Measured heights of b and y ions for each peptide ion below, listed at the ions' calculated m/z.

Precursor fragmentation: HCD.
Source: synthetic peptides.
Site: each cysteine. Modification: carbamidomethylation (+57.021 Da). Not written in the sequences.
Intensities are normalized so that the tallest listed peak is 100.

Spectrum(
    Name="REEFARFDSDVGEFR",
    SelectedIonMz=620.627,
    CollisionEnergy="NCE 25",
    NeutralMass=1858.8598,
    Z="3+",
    peaks={
    175.119: (9, "y1+"),
    286.151: (2, "b2+"),
    322.187: (76, "y2+"),
    395.204: (9, "b6++"),
    415.194: (5, "b3+"),
    468.738: (3, "b7++"),
    508.251: (5, "y4+"),
    526.251: (55, "b8++"),
    607.320: (34, "y5+"),
    627.281: (76, "b10++"),
    633.299: (3, "b5+"),
    676.815: (3, "b11++"),
    705.326: (4, "b12++"),
    769.847: (100, "b13++"),
    809.379: (16, "y7+"),
    843.381: (10, "b14++"),
    1071.474: (3, "y9+")
}
)

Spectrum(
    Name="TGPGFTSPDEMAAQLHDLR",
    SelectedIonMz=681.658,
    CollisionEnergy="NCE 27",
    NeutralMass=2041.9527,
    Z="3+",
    peaks={
    159.076: (3, "b2+"),
    175.119: (8, "y1+"),
    288.203: (41, "y2+"),
    313.151: (9, "b4+"),
    327.190: (3, "y5++"),
    403.230: (5, "y3+"),
    426.738: (3, "y7++"),
    460.219: (12, "b5+"),
    462.257: (4, "y8++"),
    540.289: (23, "y4+"),
    561.267: (3, "b6+"),
    592.298: (4, "y10++"),
    648.299: (18, "b7+"),
    649.812: (5, "y11++"),
    653.373: (21, "y5+"),
    698.338: (100, "y12++"),
    741.854: (72, "y13++"),
    781.432: (15, "y6+"),
    792.378: (88, "y14++"),
    852.469: (24, "y7+"),
    865.912: (41, "y15++"),
    878.386: (4, "b17++"),
    894.423: (48, "y16++"),
    923.506: (16, "y8+"),
    942.949: (13, "y17++"),
    1054.546: (10, "y9+"),
    1395.669: (5, "y12+")
}
)

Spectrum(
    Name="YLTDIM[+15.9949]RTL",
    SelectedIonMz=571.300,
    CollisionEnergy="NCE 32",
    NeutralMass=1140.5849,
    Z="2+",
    peaks={
    132.102: (2, "y1+"),
    233.150: (2, "y2+"),
    277.155: (34, "b2+"),
    325.189: (3, "y5++"),
    378.202: (4, "b3+"),
    389.251: (8, "y3+"),
    433.226: (3, "y7++"),
    493.229: (3, "b4+"),
    505.752: (1, "b8++"),
    536.286: (18, "y4+"),
    649.370: (29, "y5+"),
    764.397: (30, "y6+"),
    865.445: (100, "y7+"),
    978.529: (13, "y8+")
}
)

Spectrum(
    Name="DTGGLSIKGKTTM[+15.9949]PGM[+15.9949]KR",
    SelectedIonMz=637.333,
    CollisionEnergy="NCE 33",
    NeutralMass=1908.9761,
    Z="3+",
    peaks={
    175.119: (42, "y1+"),
    217.082: (34, "b2+"),
    274.103: (6, "b3+"),
    302.665: (23, "y5++"),
    303.214: (5, "y2+"),
    331.125: (59, "b4+"),
    376.183: (5, "y6++"),
    426.707: (7, "y7++"),
    444.209: (16, "b5+"),
    450.249: (4, "y3+"),
    477.231: (5, "y8++"),
    507.271: (6, "y4+"),
    529.796: (5, "b11++"),
    531.241: (9, "b6+"),
    569.789: (18, "y10++"),
    604.324: (100, "y5+"),
    633.836: (45, "y11++"),
    690.379: (21, "y12++"),
    733.895: (58, "y13++"),
    751.359: (9, "y6+"),
    790.437: (12, "y14++"),
    818.947: (10, "y15++"),
    847.458: (47, "y16++"),
    852.407: (6, "y7+"),
    953.454: (6, "y8+"),
    957.536: (6, "b10+"),
    1138.571: (9, "y10+")
}
)

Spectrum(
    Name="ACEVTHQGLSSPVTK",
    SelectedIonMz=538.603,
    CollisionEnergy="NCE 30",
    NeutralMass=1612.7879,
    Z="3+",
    peaks={
    147.113: (22, "y1+"),
    232.075: (42, "b2+"),
    248.160: (21, "y2+"),
    361.118: (12, "b3+"),
    444.282: (18, "y4+"),
    527.288: (33, "y10++"),
    531.314: (7, "y5+"),
    577.812: (32, "y11++"),
    618.346: (28, "y6+"),
    627.346: (41, "y12++"),
    691.867: (100, "y13++"),
    731.430: (6, "y7+"),
    771.883: (28, "y14++"),
    788.451: (29, "y8+"),
    916.510: (15, "y9+"),
    1053.569: (5, "y10+"),
    1154.616: (4, "y11+")
}
)

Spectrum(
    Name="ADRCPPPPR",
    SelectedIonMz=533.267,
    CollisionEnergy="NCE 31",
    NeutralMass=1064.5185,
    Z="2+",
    peaks={
    175.119: (9, "y1+"),
    300.632: (10, "b5++"),
    343.172: (10, "b3+"),
    349.158: (36, "b6++"),
    397.684: (8, "b7++"),
    440.235: (100, "y7++"),
    466.277: (7, "y4+"),
    503.203: (10, "b4+"),
    563.330: (47, "y5+"),
    697.309: (9, "b6+"),
    723.361: (22, "y6+")
}
)

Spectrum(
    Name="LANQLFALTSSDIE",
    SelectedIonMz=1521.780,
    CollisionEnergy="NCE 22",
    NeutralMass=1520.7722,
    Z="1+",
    peaks={
    427.230: (4, "b4+"),
    540.314: (11, "b5+"),
    550.235: (2, "y5+"),
    651.283: (3, "y6+"),
    687.382: (32, "b6+"),
    758.420: (57, "b7+"),
    764.367: (13, "y7+"),
    835.404: (33, "y8+"),
    871.504: (100, "b8+"),
    972.551: (65, "b9+"),
    982.473: (31, "y9+"),
    1059.583: (21, "b10+"),
    1095.557: (8, "y10+"),
    1146.615: (11, "b11+"),
    1223.615: (4, "y11+"),
    1261.642: (74, "b12+"),
    1337.658: (6, "y12+"),
    1374.726: (72, "b13+")
}
)

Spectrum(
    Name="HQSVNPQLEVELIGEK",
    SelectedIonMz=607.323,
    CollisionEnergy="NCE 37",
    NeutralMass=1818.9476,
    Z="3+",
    peaks={
    147.113: (13, "y1+"),
    226.616: (1, "b4++"),
    266.125: (34, "b2+"),
    276.155: (4, "y2+"),
    283.638: (3, "b5++"),
    332.164: (25, "b6++"),
    333.177: (37, "y3+"),
    353.157: (10, "b3+"),
    396.193: (4, "b7++"),
    446.261: (25, "y4+"),
    452.225: (16, "b4+"),
    452.735: (3, "b8++"),
    559.345: (17, "y5+"),
    566.268: (100, "b5+"),
    627.851: (2, "y11++"),
    663.321: (3, "b6+"),
    688.388: (18, "y6+"),
    787.456: (20, "y7+"),
    791.379: (19, "b7+"),
    904.464: (2, "b8+"),
    916.499: (21, "y8+"),
    1029.583: (19, "y9+"),
    1033.506: (2, "b9+"),
    1157.641: (2, "y10+")
}
)

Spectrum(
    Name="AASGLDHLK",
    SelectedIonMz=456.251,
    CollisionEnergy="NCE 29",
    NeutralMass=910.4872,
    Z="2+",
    peaks={
    143.081: (50, "b2+"),
    147.113: (26, "y1+"),
    230.114: (11, "b3+"),
    260.197: (11, "y2+"),
    313.187: (3, "y5++"),
    341.698: (6, "y6++"),
    385.214: (55, "y7++"),
    397.256: (15, "y3+"),
    420.732: (19, "y8++"),
    512.283: (17, "y4+"),
    625.367: (11, "y5+"),
    652.305: (2, "b7+"),
    682.388: (41, "y6+"),
    765.389: (2, "b8+"),
    769.420: (100, "y7+"),
    840.457: (10, "y8+")
}
)

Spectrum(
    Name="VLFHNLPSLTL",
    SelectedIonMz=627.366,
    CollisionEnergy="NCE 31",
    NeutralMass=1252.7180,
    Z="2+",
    peaks={
    132.102: (18, "y1+"),
    233.150: (87, "y2+"),
    411.237: (10, "b7++"),
    497.287: (16, "b4+"),
    530.318: (14, "y5+"),
    611.330: (34, "b5+"),
    724.414: (100, "b6+"),
    908.499: (37, "b8+"),
    1021.583: (26, "b9+")
}
)